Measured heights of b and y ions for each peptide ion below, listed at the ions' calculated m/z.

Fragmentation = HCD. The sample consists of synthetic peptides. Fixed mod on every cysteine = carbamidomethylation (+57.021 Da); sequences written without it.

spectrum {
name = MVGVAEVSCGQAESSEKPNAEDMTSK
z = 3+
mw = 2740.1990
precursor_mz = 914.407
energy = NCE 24
231.116 = 30% b2,
288.138 = 34% b3,
387.206 = 22% b4,
458.243 = 8% b5,
466.233 = 8% y4,
587.286 = 14% b6,
686.354 = 9% b7,
712.322 = 6% y13 2+,
812.362 = 6% y15 2+,
904.902 = 14% y17 2+,
984.917 = 21% y18 2+,
992.435 = 17% y9,
1028.433 = 69% y19 2+,
1077.968 = 32% y20 2+,
1142.489 = 31% y21 2+,
1178.007 = 100% y22 2+,
1227.542 = 6% y23 2+,
1256.052 = 53% y24 2+,
1423.637 = 5% y13,
1552.680 = 4% y14,
1751.775 = 4% y16
}

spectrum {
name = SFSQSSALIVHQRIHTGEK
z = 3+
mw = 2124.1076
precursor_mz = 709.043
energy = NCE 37
147.113 = 100% y1,
235.108 = 72% b2,
322.140 = 27% b3,
434.225 = 31% y4,
553.297 = 33% y9 2+,
602.831 = 37% y10 2+,
659.373 = 32% y11 2+,
715.915 = 42% y12 2+,
794.950 = 44% y14 2+,
838.466 = 81% y15 2+,
946.011 = 31% y17 2+,
1105.586 = 53% y9,
1204.655 = 48% y10,
1317.739 = 26% y11
}

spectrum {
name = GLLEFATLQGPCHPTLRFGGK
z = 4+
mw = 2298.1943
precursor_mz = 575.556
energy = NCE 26
147.113 = 1% y1,
171.113 = 22% b2,
204.134 = 1% y2,
261.156 = 1% y3,
284.197 = 22% b3,
408.224 = 1% y4,
413.239 = 10% b4,
423.889 = 3% y11 3+,
438.259 = 6% y8 2+,
442.896 = 7% y12 3+,
485.582 = 5% y13 3+,
506.788 = 4% y9 2+,
523.277 = 10% y14 3+,
556.959 = 14% y15 3+,
560.308 = 3% b5,
580.638 = 14% y16 3+,
586.803 = 2% y10 2+,
629.661 = 29% y17 3+,
631.345 = 3% b6,
635.330 = 23% y11 2+,
663.840 = 100% y12 2+,
672.676 = 5% y18 3+,
677.409 = 1% y6,
680.356 = 1% b18 3+,
699.363 = 2% b19 3+,
710.370 = 5% y19 3+,
727.870 = 51% y13 2+,
732.393 = 3% b7,
784.412 = 31% y14 2+,
834.936 = 39% y15 2+,
870.454 = 24% y16 2+,
875.510 = 8% y8,
943.988 = 16% y17 2+,
1008.510 = 2% y18 2+,
1012.569 = 1% y9
}

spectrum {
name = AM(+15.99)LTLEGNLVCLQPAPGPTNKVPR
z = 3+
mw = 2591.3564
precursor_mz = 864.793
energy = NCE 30
175.119 = 13% y1,
219.080 = 6% b2,
272.172 = 22% y2,
332.164 = 13% b3,
433.212 = 10% b4,
434.754 = 5% y8 2+,
483.280 = 49% y9 2+,
518.799 = 5% y10 2+,
567.325 = 22% y11 2+,
631.354 = 6% y12 2+,
675.338 = 7% b6,
767.912 = 14% y14 2+,
817.446 = 13% y15 2+,
846.403 = 11% b8,
931.009 = 5% y17 2+,
959.520 = 31% y18 2+,
965.553 = 67% y9,
1024.041 = 32% y19 2+,
1036.590 = 11% y10,
1080.583 = 10% y20 2+,
1131.107 = 19% y21 2+,
1133.643 = 100% y11,
1261.701 = 8% y12,
1374.785 = 8% y13
}

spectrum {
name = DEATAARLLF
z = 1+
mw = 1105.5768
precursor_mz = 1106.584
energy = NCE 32
245.077 = 8% b2,
279.170 = 1% y2,
316.114 = 10% b3,
392.254 = 1% y3,
417.162 = 13% b4,
488.199 = 11% b5,
548.355 = 6% y4,
559.236 = 12% b6,
619.393 = 4% y5,
690.430 = 6% y6,
715.337 = 31% b7,
791.477 = 4% y7,
828.421 = 11% b8,
862.515 = 48% y8,
941.505 = 19% b9,
991.557 = 100% y9
}

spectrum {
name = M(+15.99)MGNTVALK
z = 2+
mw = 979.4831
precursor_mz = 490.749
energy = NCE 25
147.113 = 22% y1,
260.197 = 9% y2,
279.083 = 20% b2,
331.234 = 16% y3,
336.105 = 2% b3,
430.302 = 5% y4,
531.350 = 7% y5,
645.393 = 12% y6,
702.414 = 100% y7,
721.301 = 3% b7,
833.455 = 22% y8
}

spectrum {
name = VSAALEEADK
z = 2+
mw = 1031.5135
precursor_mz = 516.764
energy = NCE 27
147.113 = 8% y1,
187.108 = 48% b2,
258.145 = 14% b3,
262.140 = 12% y2,
329.182 = 14% b4,
333.177 = 10% y3,
352.677 = 6% y6 2+,
388.195 = 2% y7 2+,
423.714 = 7% y8 2+,
442.266 = 4% b5,
462.219 = 16% y4,
467.230 = 4% y9 2+,
571.309 = 1% b6,
591.262 = 38% y5,
704.346 = 53% y6,
771.388 = 1% b8,
775.383 = 62% y7,
846.420 = 100% y8,
886.415 = 1% b9,
933.452 = 80% y9
}

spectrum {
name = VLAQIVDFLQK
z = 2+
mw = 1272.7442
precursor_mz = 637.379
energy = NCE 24
147.113 = 10% y1,
213.160 = 73% b2,
275.171 = 8% y2,
284.197 = 22% b3,
388.255 = 5% y3,
412.255 = 27% b4,
495.785 = 10% y8 2+,
525.340 = 20% b5,
531.303 = 24% y9 2+,
535.324 = 10% y4,
587.845 = 9% y10 2+,
624.408 = 6% b6,
650.351 = 29% y5,
739.435 = 4% b7,
749.419 = 81% y6,
862.503 = 74% y7,
886.503 = 5% b8,
990.562 = 37% y8,
999.587 = 2% b9,
1061.599 = 100% y9,
1127.646 = 2% b10,
1174.683 = 7% y10
}

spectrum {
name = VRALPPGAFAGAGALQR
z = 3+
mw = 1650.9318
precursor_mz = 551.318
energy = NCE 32
175.119 = 6% y1,
269.179 = 4% b5 2+,
303.178 = 4% y2,
308.182 = 2% y6 2+,
317.705 = 1% b6 2+,
327.214 = 1% b3,
336.693 = 1% y7 2+,
346.216 = 7% b7 2+,
372.212 = 2% y8 2+,
381.735 = 35% b8 2+,
416.262 = 8% y3,
440.298 = 15% b4,
445.746 = 1% y9 2+,
455.269 = 18% b9 2+,
487.299 = 8% y4,
490.787 = 12% b10 2+,
519.298 = 12% b11 2+,
537.351 = 1% b5,
544.320 = 46% y5,
554.817 = 3% b12 2+,
558.301 = 1% y12 2+,
583.327 = 2% b13 2+,
606.828 = 3% y13 2+,
615.357 = 16% y6,
672.379 = 100% y7,
691.425 = 19% b7,
743.416 = 39% y8,
762.462 = 92% b8,
890.484 = 7% y9,
909.531 = 15% b9,
980.568 = 2% b10,
1018.543 = 2% y11,
1037.589 = 3% b11
}

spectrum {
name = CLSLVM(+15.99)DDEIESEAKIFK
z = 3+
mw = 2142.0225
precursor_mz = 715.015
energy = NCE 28
147.113 = 22% y1,
204.136 = 2% y3 2+,
274.122 = 39% b2,
294.181 = 15% y2,
361.154 = 20% b3,
407.265 = 3% y3,
476.261 = 4% y8 2+,
532.803 = 3% y9 2+,
573.307 = 5% b5,
597.324 = 4% y10 2+,
785.869 = 36% y13 2+,
822.472 = 24% y7,
835.403 = 59% y14 2+,
891.945 = 18% y15 2+,
935.461 = 100% y16 2+,
951.515 = 28% y8,
1064.599 = 5% y9,
1423.695 = 5% y12
}

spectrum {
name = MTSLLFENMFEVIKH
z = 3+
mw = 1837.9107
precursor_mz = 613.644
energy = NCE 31
156.077 = 100% y1,
233.095 = 58% b2,
248.666 = 2% y4 2+,
284.172 = 53% y2,
313.187 = 2% y5 2+,
320.127 = 8% b3,
386.721 = 8% y6 2+,
397.256 = 32% y3,
433.212 = 8% b4,
496.324 = 20% y4,
509.263 = 15% y8 2+,
546.296 = 5% b5,
573.784 = 14% y9 2+,
625.367 = 29% y5,
647.318 = 60% y10 2+,
693.364 = 4% b6,
703.860 = 66% y11 2+,
760.403 = 17% y12 2+,
772.435 = 41% y6,
803.919 = 43% y13 2+,
822.407 = 2% b7,
854.442 = 23% y14 2+,
903.476 = 17% y7,
936.450 = 4% b8,
1017.519 = 31% y8,
1067.490 = 3% b9,
1146.561 = 33% y9,
1293.630 = 34% y10,
1406.714 = 9% y11
}

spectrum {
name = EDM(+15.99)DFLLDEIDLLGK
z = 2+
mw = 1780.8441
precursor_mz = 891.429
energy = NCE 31
147.113 = 6% y1,
204.134 = 44% y2,
245.077 = 6% b2,
317.218 = 31% y3,
392.112 = 11% b3,
430.302 = 19% y4,
507.139 = 12% b4,
545.329 = 27% y5,
654.208 = 15% b5,
658.413 = 14% y6,
767.292 = 13% b6,
787.456 = 20% y7,
880.376 = 4% b7,
902.483 = 73% y8,
995.403 = 2% b8,
1015.567 = 100% y9,
1124.445 = 2% b9,
1128.651 = 66% y10,
1275.719 = 15% y11,
1390.746 = 12% y12
}

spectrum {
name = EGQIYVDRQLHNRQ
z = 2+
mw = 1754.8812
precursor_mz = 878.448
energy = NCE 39
147.076 = 9% y1,
187.071 = 4% b2,
303.178 = 9% y2,
315.130 = 100% b3,
417.220 = 20% y3,
428.214 = 19% b4,
476.265 = 76% y7 2+,
545.270 = 3% b9 2+,
554.279 = 25% y4,
583.313 = 3% y9 2+,
591.277 = 4% b5,
664.845 = 5% y10 2+,
667.363 = 20% y5,
670.341 = 2% b11 2+,
721.387 = 7% y11 2+,
727.363 = 4% b12 2+,
795.422 = 14% y6,
805.413 = 30% b13 2+,
813.927 = 19% y13 2+,
951.523 = 4% y7,
961.474 = 9% b8,
1089.532 = 9% b9,
1202.616 = 13% b10,
1339.675 = 9% b11,
1453.718 = 7% b12
}

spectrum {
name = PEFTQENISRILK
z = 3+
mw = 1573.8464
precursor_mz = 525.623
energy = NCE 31
147.113 = 47% y1,
187.144 = 7% y3 2+,
227.103 = 67% b2,
260.197 = 13% y2,
308.711 = 3% y5 2+,
365.253 = 4% y6 2+,
373.281 = 2% y3,
374.171 = 14% b3,
422.274 = 6% y7 2+,
475.219 = 9% b4,
486.795 = 6% y8 2+,
529.382 = 4% y4,
550.825 = 10% y9 2+,
601.349 = 35% y10 2+,
601.794 = 24% b10 2+,
603.277 = 16% b5,
616.414 = 45% y5,
658.336 = 18% b11 2+,
674.883 = 100% y11 2+,
714.878 = 5% b12 2+,
729.498 = 15% y6,
739.404 = 62% y12 2+,
843.541 = 16% y7,
846.363 = 7% b7,
972.584 = 9% y8,
1100.642 = 4% y9
}